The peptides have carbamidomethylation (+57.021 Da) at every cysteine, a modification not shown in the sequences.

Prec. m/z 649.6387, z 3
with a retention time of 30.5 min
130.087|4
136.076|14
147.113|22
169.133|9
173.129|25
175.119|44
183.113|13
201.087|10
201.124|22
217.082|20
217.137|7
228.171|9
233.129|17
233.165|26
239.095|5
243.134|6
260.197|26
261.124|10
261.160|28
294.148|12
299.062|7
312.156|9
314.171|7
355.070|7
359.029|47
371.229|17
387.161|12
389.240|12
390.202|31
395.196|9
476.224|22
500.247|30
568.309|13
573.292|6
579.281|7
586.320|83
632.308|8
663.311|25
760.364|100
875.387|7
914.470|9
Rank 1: ISEVKEEQEDPYLN[Ammonia-loss]DR
Confidence in the match: 40%
Neutral mass: 1945.894 Da
Interpreted peaks: Y immonium at 136.076; a(2) at 173.129; y(1) at 175.119; b(2)-H2O at 183.113; b(2) at 201.124; b(3)-H2O at 312.156; y(3) at 387.161; y(4) at 500.247; y(5) at 663.311; y(6) at 760.364; y(7) at 875.387

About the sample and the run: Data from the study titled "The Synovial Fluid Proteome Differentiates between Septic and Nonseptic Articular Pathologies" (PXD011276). The sample was sourced from Equus caballus. Sample details: material: synovial fluid; health: healthy; collection: post mortem, abattoir; extract: ProteoMiner low-abundance protein enrichment, on-bead tryptic digest. Cleavage enzyme: trypsin. The experiment used Q Exactive as its mass spectrometer.